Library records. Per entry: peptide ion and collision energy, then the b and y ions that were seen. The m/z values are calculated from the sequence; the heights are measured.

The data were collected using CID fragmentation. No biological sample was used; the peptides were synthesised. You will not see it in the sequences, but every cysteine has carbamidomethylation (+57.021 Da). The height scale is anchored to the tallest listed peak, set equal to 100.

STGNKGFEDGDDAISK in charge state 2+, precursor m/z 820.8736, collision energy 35
234.145,5 <y2>
246.108,1 <b3>
347.229,7 <y3>
360.151,5 <b4>
411.193,1 <b8++>
418.266,28 <y4>
475.209,4 <y9++>
488.246,7 <b5>
497.217,1 <b10++>
533.293,31 <y5>
545.268,7 <b6>
554.731,1 <b11++>
577.254,3 <y11++>
612.244,4 <b12++>
641.302,15 <y12++>
647.763,3 <b13++>
648.320,5 <y6>
692.336,12 <b7>
698.323,10 <y13++>
704.305,2 <b14++>
705.341,67 <y7>
726.834,29 <y14++>
747.821,2 <b15++>
777.358,8 <y15++>
820.368,1 <y8>
936.406,40 <b9>
949.411,23 <y9>
993.427,1 <b10>
1096.479,20 <y10>
1108.454,24 <b11>
1153.501,100 <y11>
1223.481,24 <b12>
1281.596,8 <y12>
1294.518,14 <b13>
1395.639,1 <y13>
1407.602,28 <b14>
1452.660,2 <y14>
1494.634,6 <b15>

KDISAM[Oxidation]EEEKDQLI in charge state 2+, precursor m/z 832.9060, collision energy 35
244.129,8 <b2>
245.186,1 <y2>
357.213,21 <b3>
373.245,5 <y3>
396.184,1 <b7++>
444.245,7 <b4>
488.271,3 <y4>
502.251,2 <y8++>
515.282,16 <b5>
525.226,1 <b9++>
589.274,4 <b10++>
611.287,1 <y10++>
616.366,19 <y5>
646.787,20 <b11++>
662.318,17 <b6>
710.817,53 <b12++>
745.409,21 <y6>
767.359,100 <b13++>
791.360,34 <b7>
874.452,10 <y7>
920.403,29 <b8>
1003.494,11 <y8>
1049.446,43 <b9>
1150.530,11 <y9>
1177.541,32 <b10>
1221.567,8 <y10>
1292.568,24 <b11>
1308.599,12 <y11>
1420.626,3 <b12>
1421.683,11 <y12>
1533.710,1 <b13>
1536.710,7 <y13>

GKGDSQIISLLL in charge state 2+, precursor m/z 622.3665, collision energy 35
186.124,1 <b2>
243.145,1 <b3>
245.186,17 <y2>
358.172,3 <b4>
358.270,3 <y3>
400.219,1 <b8++>
443.735,2 <b9++>
445.204,14 <b5>
445.302,14 <y4>
500.277,48 <b10++>
556.819,100 <b11++>
558.386,13 <y5>
573.263,9 <b6>
671.470,5 <y6>
686.347,20 <b7>
799.431,44 <b8>
799.529,44 <y7>
886.463,12 <b9>
886.561,12 <y8>
999.547,56 <b10>
1001.588,1 <y9>
1058.609,1 <y10>
1112.631,7 <b11>

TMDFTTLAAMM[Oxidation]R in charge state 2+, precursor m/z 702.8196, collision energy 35
233.095,4 <b2>
322.154,11 <y2>
348.122,15 <b3>
405.204,4 <y7++>
453.195,44 <y3>
495.191,7 <b4>
524.232,92 <y4>
529.262,9 <y9++>
586.776,17 <y10++>
595.269,100 <y5>
596.238,41 <b5>
652.296,16 <y11++>
697.286,1 <b6>
708.353,21 <y6>
809.401,35 <y7>
810.370,37 <b7>
881.407,38 <b8>
910.448,29 <y8>
952.444,21 <b9>
1057.517,37 <y9>
1083.485,7 <b10>
1172.544,21 <y10>
1230.520,17 <b11>
1303.584,1 <y11>

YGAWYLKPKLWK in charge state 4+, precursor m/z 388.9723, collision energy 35
147.113,9 <y1>
167.100,1 <y2++>
192.129,1 <y4+++>
221.092,15 <b2>
223.642,16 <y3++>
267.178,1 <y6+++>
292.129,5 <b3>
304.872,5 <y7+++>
333.192,12 <y2>
336.216,10 <y5++>
359.227,17 <y8+++>
400.263,16 <y6++>
407.566,3 <b10+++>
421.253,78 <y9+++>
441.729,2 <b7++>
444.932,100 <y10+++>
446.276,7 <y3>
456.805,74 <y7++>
469.592,3 <b11+++>
478.208,5 <b4>
490.255,3 <b8++>
538.337,65 <y8++>
554.303,12 <b9++>
574.371,2 <y4>
610.845,1 <b10++>
631.376,79 <y9++>
641.272,4 <b5>
666.895,1 <y10++>
671.424,14 <y5>
695.406,1 <y11++>
754.356,1 <b6>
799.519,1 <y6>
882.451,1 <b7>
912.603,1 <y7>
979.504,1 <b8>
1075.666,1 <y8>

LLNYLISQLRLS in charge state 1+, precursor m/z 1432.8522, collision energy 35
488.319,2 <y4>
504.282,10 <b4>
616.378,3 <y5>
617.366,8 <b5>
703.410,5 <y6>
730.450,5 <b6>
816.494,4 <y7>
817.482,3 <b7>
929.578,4 <y8>
945.540,7 <b8>
1058.625,10 <b9>
1092.641,8 <y9>
1206.684,5 <y10>
1214.726,100 <b10>
1319.768,2 <y11>
1327.810,59 <b11>

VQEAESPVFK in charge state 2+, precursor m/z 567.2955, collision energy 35
228.134,27 <b2>
294.181,3 <y2>
357.177,15 <b3>
389.211,1 <y7++>
393.250,1 <y3>
428.214,6 <b4>
453.732,1 <y8++>
490.302,7 <y4>
517.761,9 <y9++>
557.257,7 <b5>
577.334,14 <y5>
644.289,3 <b6>
706.377,17 <y6>
741.341,1 <b7>
777.414,30 <y7>
840.410,2 <b8>
906.457,100 <y8>
987.478,4 <b9>
1034.515,1 <y9>